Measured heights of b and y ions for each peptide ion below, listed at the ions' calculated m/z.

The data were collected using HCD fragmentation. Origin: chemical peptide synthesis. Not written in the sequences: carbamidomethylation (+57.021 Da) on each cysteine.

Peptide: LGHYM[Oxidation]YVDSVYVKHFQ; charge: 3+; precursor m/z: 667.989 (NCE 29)
147.076; 44 y(1)
171.113; 2 b(2)
294.145; 32 y(2)
308.172; 37 b(3)
309.639; 2 b(5)²⁺
329.687; 9 y(5)²⁺
391.171; 12 b(6)²⁺
411.219; 55 y(6)²⁺
431.204; 60 y(3)
440.705; 10 b(7)²⁺
460.753; 9 y(7)²⁺
471.235; 13 b(4)
498.218; 23 b(8)²⁺
504.269; 22 y(8)²⁺
541.734; 19 b(9)²⁺
559.299; 50 y(4)
561.783; 10 y(9)²⁺
591.268; 2 b(10)²⁺
618.270; 21 b(5)
658.367; 48 y(5)
692.848; 3 y(11)²⁺
766.366; 5 y(12)²⁺
781.334; 35 b(6)
786.382; 2 b(13)²⁺
821.430; 100 y(6)
847.898; 10 y(13)²⁺
854.911; 2 b(14)²⁺
880.402; 15 b(7)
916.427; 2 y(14)²⁺
920.499; 11 y(7)
928.445; 7 b(15)²⁺
944.938; 2 y(15)²⁺
995.429; 20 b(8)
1007.531; 11 y(8)
1082.461; 25 b(9)
1122.558; 20 y(9)
1181.530; 10 b(10)
1221.626; 2 y(10)
1344.593; 3 b(11)
1384.690; 2 y(11)
1443.661; 2 b(12)
1571.756; 1 b(13)

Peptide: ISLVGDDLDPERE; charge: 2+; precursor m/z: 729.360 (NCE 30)
201.123; 42 b(2)
304.162; 7 y(2)
314.207; 35 b(3)
413.276; 11 b(4)
530.257; 100 y(4)
572.759; 7 y(10)²⁺
585.324; 1 b(6)
629.302; 6 y(11)²⁺
645.284; 15 y(5)
700.351; 2 b(7)
758.368; 13 y(6)
873.395; 13 y(7)
928.462; 1 b(9)
988.422; 13 y(8)
1045.443; 91 y(9)
1144.512; 33 y(10)
1257.596; 7 y(11)
1344.628; 8 y(12)

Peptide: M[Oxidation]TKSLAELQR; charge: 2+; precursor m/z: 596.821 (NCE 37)
175.119; 21 y(1)
249.090; 10 b(2)
303.178; 4 y(2)
377.185; 2 b(3)
416.262; 17 y(3)
464.217; 3 b(4)
472.780; 10 y(8)²⁺
523.304; 3 y(9)²⁺
545.304; 13 y(4)
616.341; 36 y(5)
729.425; 33 y(6)
816.457; 100 y(7)
944.552; 27 y(8)
1045.600; 8 y(9)

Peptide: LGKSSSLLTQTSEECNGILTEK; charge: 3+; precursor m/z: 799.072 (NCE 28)
147.113; 33 y(1)
171.113; 4 b(2)
276.155; 29 y(2)
299.208; 17 b(3)
377.203; 96 y(3)
386.240; 8 b(4)
393.740; 8 b(8)²⁺
444.263; 21 b(9)²⁺
490.287; 100 y(4)
508.293; 12 b(10)²⁺
558.817; 17 b(11)²⁺
560.304; 21 b(6)
603.371; 17 y(5)
660.393; 54 y(6)
673.388; 83 b(7)
731.375; 8 b(14)²⁺
774.436; 58 y(7)
786.472; 100 b(8)
805.372; 8 y(14)²⁺
887.520; 54 b(9)
918.456; 8 y(16)²⁺
934.466; 88 y(8)
1005.488; 8 y(18)²⁺
1015.578; 29 b(10)
1063.509; 79 y(9)
1116.626; 17 b(11)
1192.551; 58 y(10)
1279.583; 88 y(11)
1380.631; 54 y(12)
1508.690; 4 y(13)

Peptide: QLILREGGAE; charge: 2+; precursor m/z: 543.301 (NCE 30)
148.060; 64 y(1)
219.098; 20 y(2)
242.150; 32 b(2)
276.119; 3 y(3)
333.140; 4 y(4)
355.234; 13 b(3)
366.188; 1 y(7)²⁺
422.730; 4 y(8)²⁺
462.183; 4 y(5)
618.284; 47 y(6)
731.368; 79 y(7)
810.483; 2 b(7)
844.452; 100 y(8)
867.505; 4 b(8)
938.542; 4 b(9)
957.536; 9 y(9)

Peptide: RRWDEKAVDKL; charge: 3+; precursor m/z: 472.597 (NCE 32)
132.102; 12 y(1)
260.197; 8 y(2)
307.662; 27 b(4)²⁺
372.183; 5 b(5)²⁺
436.230; 4 b(6)²⁺
471.749; 11 b(7)²⁺
521.283; 22 b(8)²⁺
578.797; 100 b(9)²⁺
614.316; 8 b(4)
642.844; 20 b(10)²⁺
802.467; 4 y(7)

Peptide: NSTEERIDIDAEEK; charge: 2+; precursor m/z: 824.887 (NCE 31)
147.113; 58 y(1)
202.082; 17 b(2)
276.155; 83 y(2)
405.198; 17 y(3)
476.235; 83 y(4)
587.273; 17 b(10)²⁺
591.262; 25 y(5)
609.304; 17 y(10)²⁺
704.346; 33 y(6)
717.316; 8 b(6)
767.865; 8 y(13)²⁺
819.373; 8 y(7)
830.400; 8 b(7)
945.427; 67 b(8)
1058.511; 17 b(9)
1173.538; 100 b(10)
1244.575; 25 b(11)
1346.643; 17 y(11)
1373.618; 75 b(12)
1502.661; 42 b(13)

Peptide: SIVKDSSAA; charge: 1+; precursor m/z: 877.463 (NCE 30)
201.123; 72 b(2)
300.192; 38 b(3)
543.314; 89 b(5)
578.278; 100 y(6)
630.346; 46 b(6)
677.346; 58 y(7)
717.378; 34 b(7)
788.415; 34 b(8)

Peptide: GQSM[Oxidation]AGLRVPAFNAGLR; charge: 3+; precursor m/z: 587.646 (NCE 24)
186.087; 21 b(2)
273.119; 3 b(3)
345.224; 2 y(3)
409.203; 7 b(8)²⁺
416.262; 2 y(4)
420.155; 1 b(4)
423.235; 11 y(8)²⁺
458.737; 10 b(9)²⁺
491.192; 2 b(5)
507.263; 2 b(10)²⁺
530.305; 3 y(5)
542.782; 2 b(11)²⁺
550.820; 7 y(10)²⁺
607.362; 4 y(11)²⁺
616.316; 1 b(12)²⁺
635.873; 26 y(12)²⁺
671.391; 31 y(13)²⁺
677.373; 4 y(6)
708.856; 1 b(14)²⁺
744.909; 21 y(14)²⁺
748.410; 4 y(7)
788.425; 100 y(15)²⁺
817.398; 2 b(8)
845.463; 23 y(8)
916.467; 4 b(9)

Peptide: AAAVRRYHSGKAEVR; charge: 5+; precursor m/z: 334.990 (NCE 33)
143.081; 14 b(2)
175.119; 68 y(1)
274.187; 90 y(2)
330.195; 4 y(6)²⁺
373.711; 6 y(7)²⁺
399.892; 15 b(11)³⁺
403.230; 94 y(3)
442.241; 8 y(8)²⁺
474.267; 100 y(4)
510.287; 5 y(13)³⁺
602.362; 9 y(5)
659.383; 10 y(6)
746.416; 6 y(7)